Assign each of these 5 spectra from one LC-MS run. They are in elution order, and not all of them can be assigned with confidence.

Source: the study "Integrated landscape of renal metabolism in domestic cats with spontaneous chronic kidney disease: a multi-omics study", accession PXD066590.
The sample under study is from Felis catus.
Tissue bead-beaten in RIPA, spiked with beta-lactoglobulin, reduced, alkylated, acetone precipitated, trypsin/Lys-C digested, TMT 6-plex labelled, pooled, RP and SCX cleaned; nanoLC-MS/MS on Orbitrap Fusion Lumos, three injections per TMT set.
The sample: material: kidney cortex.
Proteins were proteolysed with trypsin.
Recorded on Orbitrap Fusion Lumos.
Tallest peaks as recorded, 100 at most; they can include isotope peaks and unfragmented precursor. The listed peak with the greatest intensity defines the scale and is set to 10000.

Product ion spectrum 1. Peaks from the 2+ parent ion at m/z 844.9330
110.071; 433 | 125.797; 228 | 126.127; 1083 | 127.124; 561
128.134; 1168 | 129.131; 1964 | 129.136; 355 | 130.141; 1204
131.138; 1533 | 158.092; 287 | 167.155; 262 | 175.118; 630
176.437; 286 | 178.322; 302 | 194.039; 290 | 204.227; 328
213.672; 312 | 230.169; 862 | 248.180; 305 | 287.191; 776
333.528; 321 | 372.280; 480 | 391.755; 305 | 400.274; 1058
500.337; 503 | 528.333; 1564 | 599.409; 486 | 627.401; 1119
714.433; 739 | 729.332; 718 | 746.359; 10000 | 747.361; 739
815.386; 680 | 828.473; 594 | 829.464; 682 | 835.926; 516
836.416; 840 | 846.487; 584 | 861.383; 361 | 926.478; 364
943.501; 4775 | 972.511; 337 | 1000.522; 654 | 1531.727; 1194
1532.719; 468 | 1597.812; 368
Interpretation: [TMT6plex]-GLQVSNN[Deamidated]GPC[Carbamidomethyl]LGSR
P(correct): 0.99
Annotated peaks:
126.127 tag reporter
127.124 tag reporter
128.134 tag reporter
129.131 tag reporter
129.136 tag reporter
130.141 tag reporter
131.138 tag reporter
158.092 y1-NH3
175.118 y1
230.169 whole tag
287.191 b1
372.280 a2
400.274 b2
500.337 a3
528.333 b3
599.409 a4
627.401 b4
714.433 b5
729.332 y7-NH3
746.359 y7
747.361 y7 isotope
828.473 b6
835.926 parent-H2O(2+)
836.416 parent-NH3(2+)
861.383 y8
926.478 b7-NH3
943.501 b7
1000.522 b8

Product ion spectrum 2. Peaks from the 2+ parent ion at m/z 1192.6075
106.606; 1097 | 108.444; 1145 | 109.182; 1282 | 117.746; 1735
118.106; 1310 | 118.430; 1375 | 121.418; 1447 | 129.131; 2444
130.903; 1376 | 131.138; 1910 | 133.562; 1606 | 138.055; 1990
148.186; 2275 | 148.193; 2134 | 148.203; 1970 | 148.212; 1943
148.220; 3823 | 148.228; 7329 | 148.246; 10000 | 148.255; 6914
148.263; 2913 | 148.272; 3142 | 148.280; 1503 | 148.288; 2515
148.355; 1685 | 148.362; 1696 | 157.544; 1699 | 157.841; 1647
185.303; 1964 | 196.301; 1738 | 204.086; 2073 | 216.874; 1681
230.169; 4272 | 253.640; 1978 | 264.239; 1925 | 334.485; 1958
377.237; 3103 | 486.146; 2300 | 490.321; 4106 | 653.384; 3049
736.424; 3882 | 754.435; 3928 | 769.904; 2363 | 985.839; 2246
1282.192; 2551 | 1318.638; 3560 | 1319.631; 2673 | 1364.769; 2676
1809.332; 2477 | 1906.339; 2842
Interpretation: [TMT6plex]-FLYTVPN[Deamidated]GNNPTGNSLTTSR via the M+1 peak
P(correct): 0.70
Annotated peaks:
129.131 tag reporter
131.138 tag reporter
230.169 whole tag
377.237 b1
490.321 b2
653.384 b3
736.424 b4-H2O
754.435 b4
1318.638 y13
1319.631 y13 isotope

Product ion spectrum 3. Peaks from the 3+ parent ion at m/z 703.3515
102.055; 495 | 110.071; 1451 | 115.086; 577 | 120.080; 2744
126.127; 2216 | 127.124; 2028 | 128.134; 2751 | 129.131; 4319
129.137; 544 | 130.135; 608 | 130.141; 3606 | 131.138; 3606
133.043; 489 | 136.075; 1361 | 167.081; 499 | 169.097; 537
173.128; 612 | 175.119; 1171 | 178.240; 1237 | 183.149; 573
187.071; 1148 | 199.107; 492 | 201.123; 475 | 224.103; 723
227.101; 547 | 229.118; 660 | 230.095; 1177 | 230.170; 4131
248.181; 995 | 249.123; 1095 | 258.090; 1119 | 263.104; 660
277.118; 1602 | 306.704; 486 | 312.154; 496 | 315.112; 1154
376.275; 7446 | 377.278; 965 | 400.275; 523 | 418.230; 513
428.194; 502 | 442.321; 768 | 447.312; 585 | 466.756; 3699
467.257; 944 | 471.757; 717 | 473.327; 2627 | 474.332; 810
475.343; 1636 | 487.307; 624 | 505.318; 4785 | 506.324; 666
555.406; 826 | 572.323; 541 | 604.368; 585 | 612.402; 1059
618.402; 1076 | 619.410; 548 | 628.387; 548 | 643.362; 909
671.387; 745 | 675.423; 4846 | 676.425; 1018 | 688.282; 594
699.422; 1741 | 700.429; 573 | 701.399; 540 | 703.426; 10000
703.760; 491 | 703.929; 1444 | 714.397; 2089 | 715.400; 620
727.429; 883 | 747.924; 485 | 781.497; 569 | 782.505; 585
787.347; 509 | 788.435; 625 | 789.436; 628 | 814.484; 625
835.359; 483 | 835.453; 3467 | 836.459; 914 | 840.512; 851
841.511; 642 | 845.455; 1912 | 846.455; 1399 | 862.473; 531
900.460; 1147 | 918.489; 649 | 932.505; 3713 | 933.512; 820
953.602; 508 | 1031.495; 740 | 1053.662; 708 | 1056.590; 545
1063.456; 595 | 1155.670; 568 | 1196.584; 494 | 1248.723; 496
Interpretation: FEVGEGESLDLPC[Carbamidomethyl]GLEK[TMT6plex]
P(correct): 0.99
Annotated peaks:
102.055 imm. E
120.080 imm. F
126.127 tag reporter
127.124 tag reporter
128.134 tag reporter
129.131 tag reporter
129.137 tag reporter
130.135 tag reporter
130.141 tag reporter
131.138 tag reporter
133.043 imm. C(cam)
230.170 whole tag
249.123 a2
277.118 b2
315.112 internal PC[Carbamidomethyl]G
376.275 y1
377.278 y1 isotope
418.230 y5(2+)
428.194 internal LPC[Carbamidomethyl]G
466.756 y6(2+)
467.257 y6(2+) isotope
487.307 y2-H2O
505.318 y2
506.324 y2 isotope
618.402 y3
619.410 y3 isotope
675.423 y4
676.425 y4 isotope
835.453 y5
836.459 y5 isotope
932.505 y6
933.512 y6 isotope
1063.456 b10

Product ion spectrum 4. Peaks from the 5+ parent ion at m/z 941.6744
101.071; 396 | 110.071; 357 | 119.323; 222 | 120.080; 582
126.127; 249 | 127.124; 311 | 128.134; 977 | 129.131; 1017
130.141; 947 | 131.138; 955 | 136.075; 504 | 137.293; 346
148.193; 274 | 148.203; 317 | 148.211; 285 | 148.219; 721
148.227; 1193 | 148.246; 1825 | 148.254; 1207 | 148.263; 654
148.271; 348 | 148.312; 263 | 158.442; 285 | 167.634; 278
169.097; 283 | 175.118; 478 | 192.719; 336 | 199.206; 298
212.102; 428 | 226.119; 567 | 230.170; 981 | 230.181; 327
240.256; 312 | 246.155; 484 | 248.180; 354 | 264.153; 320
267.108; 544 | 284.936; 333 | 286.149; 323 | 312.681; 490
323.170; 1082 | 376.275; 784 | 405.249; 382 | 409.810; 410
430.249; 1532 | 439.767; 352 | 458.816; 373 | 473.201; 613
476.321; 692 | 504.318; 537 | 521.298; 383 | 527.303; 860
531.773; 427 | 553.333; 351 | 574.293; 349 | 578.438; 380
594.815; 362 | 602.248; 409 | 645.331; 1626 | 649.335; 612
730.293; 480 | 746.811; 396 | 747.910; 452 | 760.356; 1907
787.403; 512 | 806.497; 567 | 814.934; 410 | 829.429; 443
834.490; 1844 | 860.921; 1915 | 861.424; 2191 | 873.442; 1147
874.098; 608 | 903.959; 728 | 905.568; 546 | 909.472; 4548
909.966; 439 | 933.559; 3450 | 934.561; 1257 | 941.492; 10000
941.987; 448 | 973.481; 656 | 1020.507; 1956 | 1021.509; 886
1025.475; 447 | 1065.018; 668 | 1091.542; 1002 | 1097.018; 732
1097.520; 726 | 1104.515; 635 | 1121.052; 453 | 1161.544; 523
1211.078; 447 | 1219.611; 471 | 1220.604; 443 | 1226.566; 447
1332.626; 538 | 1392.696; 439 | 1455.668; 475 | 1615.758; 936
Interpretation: [TMT6plex]-EAPPPLVPPQPAASPPEEDK[TMT6plex]M[Oxidation]PPYDEQTQAFIDAAQEAR via the M+2 peak
P(correct): 0.85
Annotated peaks:
101.071 imm. Q
120.080 imm. F
126.127 tag reporter
127.124 tag reporter
128.134 tag reporter
129.131 tag reporter
130.141 tag reporter
131.138 tag reporter
136.075 imm. Y
175.118 y1
230.170 whole tag
246.155 y2
323.170 y6(2+)
405.249 internal PPPL
430.249 b2
473.201 internal PPYD
504.318 internal PPPLV
527.303 b3
574.293 y5
602.248 internal PPYDE
645.331 y6
760.356 y7
806.497 a6
834.490 b6
873.442 y8
905.568 a7
933.559 b7
934.561 b7 isotope
1020.507 y9
1021.509 y9 isotope
1025.475 y18(2+)
1091.542 y10
1219.611 y11
1220.604 y11 isotope
1455.668 y23-NH3(2+)

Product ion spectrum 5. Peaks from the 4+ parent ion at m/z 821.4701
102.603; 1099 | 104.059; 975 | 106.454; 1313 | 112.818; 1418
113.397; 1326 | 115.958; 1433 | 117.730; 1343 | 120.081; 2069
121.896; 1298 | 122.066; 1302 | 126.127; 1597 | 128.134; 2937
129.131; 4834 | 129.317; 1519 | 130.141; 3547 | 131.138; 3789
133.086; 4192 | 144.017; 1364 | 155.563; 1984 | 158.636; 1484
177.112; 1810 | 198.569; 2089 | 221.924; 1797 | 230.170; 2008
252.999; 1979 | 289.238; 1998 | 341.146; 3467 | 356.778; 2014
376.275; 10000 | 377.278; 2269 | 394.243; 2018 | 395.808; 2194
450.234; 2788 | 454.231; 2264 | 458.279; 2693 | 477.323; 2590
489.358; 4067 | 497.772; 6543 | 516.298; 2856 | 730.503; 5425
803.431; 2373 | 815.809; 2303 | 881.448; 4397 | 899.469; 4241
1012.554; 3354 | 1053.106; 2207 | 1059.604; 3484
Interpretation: [TMT6plex]-DIPDGATILVGGFGLC[Carbamidomethyl]GIPENLIGALLK[TMT6plex] via the M+1 peak
P(correct): 0.60
Annotated peaks:
120.081 imm. F
126.127 tag reporter
128.134 tag reporter
129.131 tag reporter
130.141 tag reporter
131.138 tag reporter
230.170 whole tag
341.146 internal PEN
376.275 y1
377.278 y1 isotope
454.231 internal IPEN
458.279 b2
489.358 y2
730.503 y5
881.448 b7-H2O
899.469 b7
1012.554 b8